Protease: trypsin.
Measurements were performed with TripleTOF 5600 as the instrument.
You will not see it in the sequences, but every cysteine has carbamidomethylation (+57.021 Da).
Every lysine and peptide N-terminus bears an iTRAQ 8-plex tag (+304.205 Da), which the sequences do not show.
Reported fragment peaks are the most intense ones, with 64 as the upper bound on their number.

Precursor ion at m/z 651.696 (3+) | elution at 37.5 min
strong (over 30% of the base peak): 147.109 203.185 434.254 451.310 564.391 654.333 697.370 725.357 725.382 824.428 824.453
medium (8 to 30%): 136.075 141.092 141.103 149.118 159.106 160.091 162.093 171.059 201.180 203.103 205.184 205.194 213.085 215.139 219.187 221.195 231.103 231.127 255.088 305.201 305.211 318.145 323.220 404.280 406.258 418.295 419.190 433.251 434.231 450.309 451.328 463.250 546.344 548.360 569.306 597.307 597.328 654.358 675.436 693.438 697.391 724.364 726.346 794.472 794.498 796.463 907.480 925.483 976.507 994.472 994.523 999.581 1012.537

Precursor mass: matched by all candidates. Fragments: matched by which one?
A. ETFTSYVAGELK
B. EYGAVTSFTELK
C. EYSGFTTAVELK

B; EYGAVTSFTELK. Matched b and y ions stand at 3 for A, 10 for B and 4 for C.

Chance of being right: 0.99
Matched peaks: 136.08 immonium Y, 305.21 cleaved tag, 406.26 a1, 434.25 b1, 451.31 y1, 597.33 b2, 654.33 b3, 675.44 y3-H2O, 693.44 y3, 725.38 b4, 794.50 y4, 824.45 b5, 907.48 b6-H2O, 925.48 b6, 994.52 b7-H2O, 1012.54 b7